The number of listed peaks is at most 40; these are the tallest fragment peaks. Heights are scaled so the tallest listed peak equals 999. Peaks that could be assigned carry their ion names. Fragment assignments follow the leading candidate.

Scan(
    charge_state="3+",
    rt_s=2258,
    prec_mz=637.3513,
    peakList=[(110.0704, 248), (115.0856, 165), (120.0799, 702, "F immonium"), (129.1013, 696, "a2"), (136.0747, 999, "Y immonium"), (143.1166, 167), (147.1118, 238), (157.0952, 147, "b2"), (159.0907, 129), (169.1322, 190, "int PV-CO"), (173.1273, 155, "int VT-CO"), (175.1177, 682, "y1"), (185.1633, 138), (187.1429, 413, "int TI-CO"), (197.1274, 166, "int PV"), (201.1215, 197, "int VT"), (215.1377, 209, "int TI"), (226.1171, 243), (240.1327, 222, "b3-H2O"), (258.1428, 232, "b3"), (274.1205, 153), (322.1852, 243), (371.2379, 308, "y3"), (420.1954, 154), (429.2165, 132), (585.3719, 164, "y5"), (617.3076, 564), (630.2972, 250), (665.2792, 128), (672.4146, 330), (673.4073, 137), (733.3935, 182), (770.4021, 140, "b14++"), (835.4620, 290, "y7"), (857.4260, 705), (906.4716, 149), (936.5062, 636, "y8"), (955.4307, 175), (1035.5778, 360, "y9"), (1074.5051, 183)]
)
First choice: VGTIFN(+0.98)NKVTYSTLPVR (prob. 55%); else VGTIFNN(+0.98)KVTYSTLPVR (prob. 40%)

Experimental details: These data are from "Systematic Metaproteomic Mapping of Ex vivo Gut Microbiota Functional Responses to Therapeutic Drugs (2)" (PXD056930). Recorded for this sample: organism: human gut metagenome; material: feces (ex vivo cultured gut microbiota). The proteins were cleaved with trypsin. Fragmentation was carried out by HCD, with Orbitrap Exploris 480 as the instrument.